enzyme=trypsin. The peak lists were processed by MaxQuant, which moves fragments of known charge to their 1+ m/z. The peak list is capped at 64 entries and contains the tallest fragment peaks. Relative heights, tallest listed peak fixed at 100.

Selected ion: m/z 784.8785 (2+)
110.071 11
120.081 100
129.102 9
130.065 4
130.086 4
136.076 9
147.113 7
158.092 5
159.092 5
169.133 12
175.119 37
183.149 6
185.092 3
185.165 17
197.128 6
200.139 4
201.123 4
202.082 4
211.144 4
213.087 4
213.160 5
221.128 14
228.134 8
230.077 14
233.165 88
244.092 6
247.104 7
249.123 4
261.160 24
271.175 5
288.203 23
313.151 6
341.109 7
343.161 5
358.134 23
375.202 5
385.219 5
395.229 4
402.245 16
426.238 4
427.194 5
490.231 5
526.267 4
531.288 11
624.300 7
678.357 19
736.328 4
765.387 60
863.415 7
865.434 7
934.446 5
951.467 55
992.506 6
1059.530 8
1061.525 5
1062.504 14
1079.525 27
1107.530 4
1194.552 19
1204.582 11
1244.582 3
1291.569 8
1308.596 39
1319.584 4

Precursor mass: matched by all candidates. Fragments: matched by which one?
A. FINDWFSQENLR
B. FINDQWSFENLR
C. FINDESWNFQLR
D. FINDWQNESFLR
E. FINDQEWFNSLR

Answer: B

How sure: near certain, 99%
Annotated peaks:
* 120.081 = imm. F
* 158.092 = y1-NH3+
* 159.092 = imm. W
* 175.119 = y1+
* 200.139 = int. IN-CO
* 202.082 = int. ND-CO
* 228.134 = int. IN
* 230.077 = int. ND
* 233.165 = a2+
* 244.092 = int. DQ
* 261.160 = b2+
* 271.175 = y2-NH3+
* 288.203 = y2+
* 343.161 = int. IND
* 358.134 = int. NDQ
* 375.202 = b3+
* 385.219 = y3-NH3+
* 402.245 = y3+
* 490.231 = b4+
* 531.288 = y4+
* 678.357 = y5+
* 765.387 = y6+
* 934.446 = y7-NH3+
* 951.467 = y7+
* 1061.525 = y8-H2O+
* 1062.504 = y8-NH3+
* 1079.525 = y8+
* 1194.552 = y9+
* 1291.569 = y10-NH3+
* 1308.596 = y10+